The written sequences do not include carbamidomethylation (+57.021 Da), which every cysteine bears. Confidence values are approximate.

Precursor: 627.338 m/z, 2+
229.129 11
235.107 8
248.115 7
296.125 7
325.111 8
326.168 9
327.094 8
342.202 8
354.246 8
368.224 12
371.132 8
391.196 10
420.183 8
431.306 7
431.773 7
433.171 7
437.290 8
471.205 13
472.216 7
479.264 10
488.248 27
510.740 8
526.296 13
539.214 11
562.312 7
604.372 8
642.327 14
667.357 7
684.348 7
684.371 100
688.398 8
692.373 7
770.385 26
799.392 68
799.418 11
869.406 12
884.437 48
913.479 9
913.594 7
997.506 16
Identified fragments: y3 (391.20); y4 (488.25); y6 (684.37); y7 (799.39); b3 (342.20); b6 (667.36)
Best candidate: EVLIDPVPDTR, probability 0.99
Formula: C55H92N14O19
Calculated monoisotopic mass: 1252.6663 Da
Intensity explained: 38%
Source protein: eIF-2-alpha kinase activator gcn1 (gcn1, Q10105)
Residues the ladder does not order: E1-L3, D9-R11
Likely also present: AALLNQYFANK, charge 2, m/z 626.84; its peaks: y4 (479.26); y5 (642.33); y6 (770.39); y8 (997.51)

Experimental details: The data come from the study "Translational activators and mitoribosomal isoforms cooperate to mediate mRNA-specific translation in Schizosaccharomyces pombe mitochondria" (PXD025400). Sample from Schizosaccharomyces pombe 927. Anti-cMyc immunoprecipitation from mitochondria (Mg2+), short SDS-PAGE migration, Coomassie staining, in-gel trypsin digestion; nanoElute C18 Aurora column 100 min gradient, timsTOF Pro PASEF DDA, m/z 100-1700. Conditions of this sample: material: mitochondria; extract: anti-cMyc immunoprecipitate. Proteins were cut into peptides with trypsin. Mass spectrometer used: timsTOF Pro.